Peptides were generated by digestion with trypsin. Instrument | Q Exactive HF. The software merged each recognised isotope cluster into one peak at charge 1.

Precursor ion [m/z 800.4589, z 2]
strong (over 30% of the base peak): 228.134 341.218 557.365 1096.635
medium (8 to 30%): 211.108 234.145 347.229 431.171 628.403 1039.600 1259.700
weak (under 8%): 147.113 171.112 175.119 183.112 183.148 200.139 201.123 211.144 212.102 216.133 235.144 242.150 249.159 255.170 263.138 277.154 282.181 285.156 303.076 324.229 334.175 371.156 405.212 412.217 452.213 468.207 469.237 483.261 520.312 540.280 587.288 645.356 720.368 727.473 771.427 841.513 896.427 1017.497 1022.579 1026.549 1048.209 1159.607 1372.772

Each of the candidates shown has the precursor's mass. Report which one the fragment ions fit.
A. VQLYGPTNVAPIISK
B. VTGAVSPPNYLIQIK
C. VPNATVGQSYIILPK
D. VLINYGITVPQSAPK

VQLYGPTNVAPIISK, candidate A. In terms of matched b and y ions, the counts are 13 for A, 2 for B, 3 for C and 1 for D.

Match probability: 99%
Peak assignments: y1 = 147.113; int VA = 171.112; int IS-H2O = 183.112; int PI-CO = 183.148; a2 = 200.139; int IS = 201.123; b2-NH3 = 211.108; int PI = 211.144; y2-H2O = 216.133; b2 = 228.134; y2 = 234.145; int QL = 242.150; int LY-CO = 249.159; int LY = 277.154; int API = 282.181; int NVA = 285.156; int PII = 324.229; int LYG = 334.175; b3 = 341.218; y3 = 347.229; int QLY = 405.212; int PTNV = 412.217; y10^2+ = 520.312; y5 = 557.365; y6 = 628.403; y7 = 727.473; y8 = 841.513; y10-NH3 = 1022.579; y11 = 1096.635; y12 = 1259.700; y13 = 1372.772